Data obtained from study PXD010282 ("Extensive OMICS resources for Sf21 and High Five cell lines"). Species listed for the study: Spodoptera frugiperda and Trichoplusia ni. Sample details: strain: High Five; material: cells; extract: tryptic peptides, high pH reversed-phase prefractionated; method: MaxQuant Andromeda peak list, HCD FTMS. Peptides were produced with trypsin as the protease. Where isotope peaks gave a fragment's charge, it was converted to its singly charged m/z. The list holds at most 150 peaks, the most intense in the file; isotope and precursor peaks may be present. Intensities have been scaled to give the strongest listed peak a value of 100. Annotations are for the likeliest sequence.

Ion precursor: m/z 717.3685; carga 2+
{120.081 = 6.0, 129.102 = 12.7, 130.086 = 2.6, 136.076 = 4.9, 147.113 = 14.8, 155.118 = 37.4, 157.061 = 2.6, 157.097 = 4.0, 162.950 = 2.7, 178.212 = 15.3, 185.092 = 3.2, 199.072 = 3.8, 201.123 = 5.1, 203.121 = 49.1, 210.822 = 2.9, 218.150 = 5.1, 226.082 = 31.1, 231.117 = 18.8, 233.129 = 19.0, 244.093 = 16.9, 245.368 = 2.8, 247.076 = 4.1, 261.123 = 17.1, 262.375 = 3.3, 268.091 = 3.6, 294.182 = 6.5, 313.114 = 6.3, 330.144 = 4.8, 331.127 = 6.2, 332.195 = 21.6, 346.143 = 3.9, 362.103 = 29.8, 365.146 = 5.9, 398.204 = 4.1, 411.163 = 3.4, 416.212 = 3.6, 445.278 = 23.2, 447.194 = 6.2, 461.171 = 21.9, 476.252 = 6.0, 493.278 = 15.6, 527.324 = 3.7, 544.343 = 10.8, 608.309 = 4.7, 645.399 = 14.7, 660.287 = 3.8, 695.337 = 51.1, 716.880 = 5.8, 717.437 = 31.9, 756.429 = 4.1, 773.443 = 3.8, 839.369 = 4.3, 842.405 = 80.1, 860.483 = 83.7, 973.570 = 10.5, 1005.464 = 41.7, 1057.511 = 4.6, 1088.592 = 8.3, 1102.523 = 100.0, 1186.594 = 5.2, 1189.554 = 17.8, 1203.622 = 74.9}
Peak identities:
| m/z | ion |
|---|---|
| 129.102 | y1-H2O |
| 130.086 | y1-NH3 |
| 147.113 | y1 |
| 201.123 | y2-NH3 |
| 203.121 | a2 |
| 218.150 | y2 |
| 231.117 | b2 |
| 247.076 | MD internal |
| 332.195 | y3 |
| 346.143 | b3 |
| 362.103 | MDD internal |
| 416.212 | SQTV internal |
| 445.278 | y4 |
| 461.171 | b4 |
| 527.324 | y5-NH3 |
| 544.343 | y5 |
| 645.399 | y6 |
| 756.429 | y7-NH3 |
| 773.443 | y7 |
| 860.483 | y8 |
| 973.570 | y9 |
| 1088.592 | y10 |
| 1186.594 | y11-NH3 |
| 1203.622 | y11 |
Top hit: VMDDISQTVINAK
Estimated confidence: firm
Calculated mass: 1432.7232 Da
Mass error: -0.5 ppm
Cleavages seen: 11 of 12
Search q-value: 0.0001